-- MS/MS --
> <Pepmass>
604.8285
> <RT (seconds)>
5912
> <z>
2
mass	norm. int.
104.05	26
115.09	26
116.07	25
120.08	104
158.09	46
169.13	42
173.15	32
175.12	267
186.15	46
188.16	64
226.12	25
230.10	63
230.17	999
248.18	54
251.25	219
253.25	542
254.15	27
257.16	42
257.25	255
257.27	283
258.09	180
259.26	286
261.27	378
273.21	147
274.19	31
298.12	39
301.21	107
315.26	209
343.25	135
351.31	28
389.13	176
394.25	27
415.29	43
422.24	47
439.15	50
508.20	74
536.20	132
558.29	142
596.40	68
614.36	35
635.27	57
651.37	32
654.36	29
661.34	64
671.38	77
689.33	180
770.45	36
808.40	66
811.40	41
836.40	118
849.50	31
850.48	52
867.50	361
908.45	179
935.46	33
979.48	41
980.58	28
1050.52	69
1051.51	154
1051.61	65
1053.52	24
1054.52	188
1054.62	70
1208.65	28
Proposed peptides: {"(tmt)-APC(cam)MFVVR": "confident"}
Monoisotopic mass: 1207.6409 Da
Share of listed intensity explained: 35%
Bonds covered: 7 of 7
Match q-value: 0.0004
Source protein: Small ribosomal subunit protein eS1 (MGAL_10B057105, A0A8B6CX88)
Protein positions: 18-25
Taxon: Mytilus galloprovincialis
Neutral mass: 1207.642 Da
Residues whose order the peaks leave open: none
Matched peaks:
  175.12 y1
  274.19 y2
  651.37 y5
  811.40 y6
  908.45 y7
  301.21 b1
  558.29 b3
  689.33 b4
  836.40 b5
  935.46 b6
  158.09 y1-NH3
  257.16 y2-NH3
  273.21 a1
  661.34 a4
  808.40 a5
  1208.65 p
  104.05 M immonium
  120.08 F immonium
  230.17 cleaved tag
Another precursor seems to contribute: (tmt)-IPVGPATLGR/2 at m/z 605.38, with b4 596.40, y6 614.36, y7 671.38, y8 770.45, y9 867.50

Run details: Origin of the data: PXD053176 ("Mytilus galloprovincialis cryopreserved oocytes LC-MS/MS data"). Sampled organism(s): Mytilus galloprovincialis. Recorded for this sample: material: oocytes; multiplexed conditions: seawater control, DMSO 1.5 M, ethylene glycol 1.5 M, each cryoprotectant with flash freezing or monitored slow freezing; fraction: 8. The protease used was trypsin. Acquired on LTQ Orbitrap Elite.